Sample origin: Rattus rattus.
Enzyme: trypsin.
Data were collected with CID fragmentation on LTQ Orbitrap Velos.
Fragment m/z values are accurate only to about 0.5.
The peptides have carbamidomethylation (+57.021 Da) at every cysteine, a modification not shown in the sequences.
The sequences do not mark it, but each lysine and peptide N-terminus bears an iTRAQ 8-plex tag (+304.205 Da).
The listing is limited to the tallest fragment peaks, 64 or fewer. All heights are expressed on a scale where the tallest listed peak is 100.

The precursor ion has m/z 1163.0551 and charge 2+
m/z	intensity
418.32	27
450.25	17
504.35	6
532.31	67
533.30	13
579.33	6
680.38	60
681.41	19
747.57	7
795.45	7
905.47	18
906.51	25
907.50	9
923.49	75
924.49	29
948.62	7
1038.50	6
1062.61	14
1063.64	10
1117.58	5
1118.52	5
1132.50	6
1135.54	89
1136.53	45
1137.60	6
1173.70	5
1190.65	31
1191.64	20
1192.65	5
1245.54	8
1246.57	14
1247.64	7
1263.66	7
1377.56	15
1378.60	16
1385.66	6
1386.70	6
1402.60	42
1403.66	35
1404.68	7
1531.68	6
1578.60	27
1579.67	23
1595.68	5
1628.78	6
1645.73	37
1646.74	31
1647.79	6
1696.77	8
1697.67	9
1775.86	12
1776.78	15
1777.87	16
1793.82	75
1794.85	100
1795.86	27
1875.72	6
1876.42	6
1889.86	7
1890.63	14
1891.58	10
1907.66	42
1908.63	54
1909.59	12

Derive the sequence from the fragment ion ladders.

Precursor: m/z 1163.0551; charge: 2+; neutral mass: 2324.096 Da.

y-ion series, C-terminus onward, starting at 19.018 (water plus a proton):
y(n) 450.25: +431.23 = a gap of unknown composition
y(n) 579.33: +129.08 = E
y(n) 680.38: +101.05 = T
y(n) 795.45: +115.07 = D
y(n) 923.49: +128.04 = Q
y(n) 1038.50: +115.01 = D
y(n) 1135.54: +97.04 = P
y(n) 1263.66: +128.12 = Q
y(n) 1377.56: +113.90 = N
y(n) 1595.68: +218.12 = a mass that would fit A + F, or A + M(+15.99), or M + S
y(n) 1696.77: +101.09 = T
y(n) 1793.82: +97.05 = P
y(n) 1907.66: +113.84 = N
The gap from the last y ion to the whole peptide (MH+) is 417.44, which corresponds to L/I with the terminal +304.21

For the b series, read from the N-terminus and start from a proton (1.007):
b1 418.32: +417.31 = L/I with the terminal +304.21
b2 532.31: +113.99 = N
b(n) 948.62: +416.31 = a gap of unknown composition
b(n) 1062.61: +113.99 = N
b(n) 1190.65: +128.04 = Q
b(n) 1402.60: +211.95 = a mass that would fit D + P, or L/I + V
b(n) 1645.73: +243.13 = a mass that would fit D + Q, or E + N, or G + W, or R + S

The steps fix LNPT[218.12]NQPDQDTE[431.23], where a mass stands for residues that they leave open. Any L could be I.

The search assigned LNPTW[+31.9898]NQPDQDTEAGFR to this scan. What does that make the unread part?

218.12 Da is W[+31.9898], whose residues add up to 218.069.
431.23 Da is AGFR, whose residues add up to 431.228.
Calculated mass 2324.098 Da; observed 2324.096 Da.

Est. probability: 90%
Marked peaks:
418.32  b1
450.25  y4
504.35  a2
532.31  b2
533.30  b2 iso1
579.33  y5
680.38  y6
681.41  y6 iso1
795.45  y7
905.47  y8-H2O
906.51  y8-NH3
907.50  y8-NH3 iso1
923.49  y8
924.49  y8 iso1
948.62  b5
1038.50  y9
1062.61  b6
1063.64  b6 iso1
1117.58  y10-H2O
1118.52  y10-NH3
1135.54  y10
1136.53  y10 iso1
1173.70  b7-NH3
1190.65  b7
1191.64  b7 iso1
1245.54  y11-H2O
1246.57  y11-NH3
1247.64  y11-NH3 iso1
1263.66  y11
1377.56  y12
1378.60  y12 iso1
1385.66  b9-NH3
1402.60  b9
1403.66  b9 iso1
1578.60  y13-NH3
1579.67  y13-NH3 iso1
1595.68  y13
1628.78  b11-NH3
1645.73  b11
1646.74  b11 iso1
1696.77  y14
1697.67  y14 iso1
1775.86  y15-H2O
1776.78  y15-NH3
1777.87  y15-NH3 iso1
1793.82  y15
1794.85  y15 iso1
1889.86  y16-H2O
1907.66  y16
1908.63  y16 iso1